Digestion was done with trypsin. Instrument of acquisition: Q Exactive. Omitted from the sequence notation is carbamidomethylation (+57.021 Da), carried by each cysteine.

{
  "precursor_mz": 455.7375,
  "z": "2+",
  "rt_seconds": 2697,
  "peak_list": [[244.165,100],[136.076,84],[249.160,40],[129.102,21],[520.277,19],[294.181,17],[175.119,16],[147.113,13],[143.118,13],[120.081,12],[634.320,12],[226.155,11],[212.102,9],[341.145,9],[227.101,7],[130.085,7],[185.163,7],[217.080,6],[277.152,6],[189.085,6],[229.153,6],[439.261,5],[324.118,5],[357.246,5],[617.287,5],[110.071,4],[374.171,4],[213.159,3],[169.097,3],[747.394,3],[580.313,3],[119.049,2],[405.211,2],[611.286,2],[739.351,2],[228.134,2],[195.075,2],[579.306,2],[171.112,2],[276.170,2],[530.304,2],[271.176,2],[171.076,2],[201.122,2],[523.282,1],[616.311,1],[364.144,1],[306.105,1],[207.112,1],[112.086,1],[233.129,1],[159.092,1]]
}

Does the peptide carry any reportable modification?
Negative.

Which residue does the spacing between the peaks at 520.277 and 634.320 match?
Between the peaks lies a gap of 114.043, matching asparagine (N), for which the residue mass is 114.043.

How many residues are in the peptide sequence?
Length: 7 residues.

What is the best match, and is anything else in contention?
#1 YINPEFK | very high

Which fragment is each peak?
imm. F 120.081
y1-H2O 129.102
y1-NH3 130.085
imm. Y 136.076
y1 147.113
int(NP) 212.102
int(PE) 227.101
int(IN) 228.134
a2 249.160
y2-H2O 276.170
b2 277.152
y2 294.181
int(NPE) 341.145
b3-NH3 374.171
y3-H2O 405.211
y4 520.277
y5-H2O 616.311
b5 617.287
y5 634.320